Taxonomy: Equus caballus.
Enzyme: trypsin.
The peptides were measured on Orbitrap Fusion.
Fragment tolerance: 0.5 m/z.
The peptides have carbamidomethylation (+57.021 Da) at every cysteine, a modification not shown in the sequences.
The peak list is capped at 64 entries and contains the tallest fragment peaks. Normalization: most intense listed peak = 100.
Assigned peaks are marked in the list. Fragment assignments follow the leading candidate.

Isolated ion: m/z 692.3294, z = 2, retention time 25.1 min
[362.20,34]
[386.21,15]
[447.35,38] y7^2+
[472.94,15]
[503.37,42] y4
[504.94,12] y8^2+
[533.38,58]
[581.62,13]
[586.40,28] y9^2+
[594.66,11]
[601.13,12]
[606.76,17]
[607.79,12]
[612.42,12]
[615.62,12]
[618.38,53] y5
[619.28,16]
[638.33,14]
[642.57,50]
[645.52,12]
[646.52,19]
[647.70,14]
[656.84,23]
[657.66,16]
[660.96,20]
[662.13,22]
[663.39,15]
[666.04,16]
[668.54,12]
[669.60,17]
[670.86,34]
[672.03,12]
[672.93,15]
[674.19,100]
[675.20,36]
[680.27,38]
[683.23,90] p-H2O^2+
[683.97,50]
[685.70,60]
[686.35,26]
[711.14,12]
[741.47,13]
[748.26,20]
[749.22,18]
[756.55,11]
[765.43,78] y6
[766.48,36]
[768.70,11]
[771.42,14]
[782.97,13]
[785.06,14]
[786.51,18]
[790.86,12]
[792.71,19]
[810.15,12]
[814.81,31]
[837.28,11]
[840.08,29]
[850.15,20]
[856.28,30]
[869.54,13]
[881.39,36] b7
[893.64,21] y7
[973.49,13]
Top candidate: (pyro)-QTYDKFDTNLR 0.99
Chemical formula: C61H90N16O21 | Mass error: -1.7 ppm | Matched intensity: 25% | Cleavages seen: 6 of 10 | Order not fixed by the main ion series: Q1-T2, T8-R11